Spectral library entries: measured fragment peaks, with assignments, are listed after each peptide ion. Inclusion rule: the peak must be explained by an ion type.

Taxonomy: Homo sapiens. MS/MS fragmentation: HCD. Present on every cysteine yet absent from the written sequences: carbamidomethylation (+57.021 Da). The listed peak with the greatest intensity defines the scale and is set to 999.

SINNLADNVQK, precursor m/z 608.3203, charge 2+
129.102 39 y1-H2O+
130.086 27 y1-NH3+
147.112 80 y1+
173.128 588 a2+
201.122 228 b2+
257.160 61 y2-H2O+
258.144 60 y2-NH3+
275.171 98 y2+
342.176 49 internal INN
429.207 66 b4+
488.282 103 y4+
542.294 78 b5+
603.308 170 y5+
674.345 999 y6+
787.427 328 y7+
901.473 207 y8+
998.489 101 y9-NH3+
1015.515 380 y9+
Confidence: very high

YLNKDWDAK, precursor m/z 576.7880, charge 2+
129.102 531 y1-H2O+
130.086 215 y1-NH3+
136.076 999 immonium Y
147.113 308 y1+
200.139 98 y2-H2O+
201.124 47 y2-NH3+
218.150 791 y2+
228.134 34 internal LN
243.147 104 internal NK
249.160 829 a2+
277.155 205 b2+
333.177 62 y3+
358.171 55 internal NKD
391.197 58 b3+
417.140 43 internal DWD
430.202 29 y7-NH3++
438.714 132 y7++
495.256 134 y8++
519.254 153 y4+
544.250 32 internal NKDW
545.234 43 internal KDWD
568.279 63 precursor-NH3++
634.284 198 y5+
762.378 147 y6+
858.410 41 y7-H2O+
859.399 68 y7-NH3+
876.421 506 y7+
918.403 29 b7-NH3+
935.425 167 b7+
989.505 90 y8+
1006.456 27 b8+
Confidence: very high